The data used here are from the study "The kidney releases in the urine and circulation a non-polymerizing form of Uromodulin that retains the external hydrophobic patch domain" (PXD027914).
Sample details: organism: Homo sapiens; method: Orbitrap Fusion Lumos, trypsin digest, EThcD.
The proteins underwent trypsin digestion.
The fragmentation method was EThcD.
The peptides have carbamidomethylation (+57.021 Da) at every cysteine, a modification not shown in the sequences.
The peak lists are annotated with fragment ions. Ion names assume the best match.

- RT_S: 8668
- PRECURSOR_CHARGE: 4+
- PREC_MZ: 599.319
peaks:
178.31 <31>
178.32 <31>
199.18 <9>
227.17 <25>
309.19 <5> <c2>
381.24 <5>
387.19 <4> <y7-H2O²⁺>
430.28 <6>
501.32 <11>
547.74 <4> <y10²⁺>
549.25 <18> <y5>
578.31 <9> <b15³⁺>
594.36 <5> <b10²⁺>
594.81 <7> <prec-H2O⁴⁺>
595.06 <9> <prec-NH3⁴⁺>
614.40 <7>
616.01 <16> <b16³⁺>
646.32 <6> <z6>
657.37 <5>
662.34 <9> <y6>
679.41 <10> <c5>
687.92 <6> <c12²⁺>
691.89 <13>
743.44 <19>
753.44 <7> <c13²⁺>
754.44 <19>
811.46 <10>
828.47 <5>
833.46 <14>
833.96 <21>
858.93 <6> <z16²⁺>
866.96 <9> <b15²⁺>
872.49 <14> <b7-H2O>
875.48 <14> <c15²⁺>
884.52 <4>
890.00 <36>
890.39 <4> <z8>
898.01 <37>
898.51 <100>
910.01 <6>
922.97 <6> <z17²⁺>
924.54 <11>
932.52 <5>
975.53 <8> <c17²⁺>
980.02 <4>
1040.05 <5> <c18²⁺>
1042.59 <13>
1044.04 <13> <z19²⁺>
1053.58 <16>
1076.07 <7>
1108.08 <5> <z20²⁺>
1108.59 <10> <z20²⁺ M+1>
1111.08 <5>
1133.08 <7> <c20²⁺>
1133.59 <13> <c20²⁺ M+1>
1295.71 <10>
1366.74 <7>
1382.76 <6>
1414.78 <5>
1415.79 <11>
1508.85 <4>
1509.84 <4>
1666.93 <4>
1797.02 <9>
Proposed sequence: YKELKDIIAILGMDELSEADK
Match probability: 0.99
Runners-up: none close
Modified residues: none | Order not fixed by the main ion series: E3-L4, D6-I10, D14-E15, A19-D20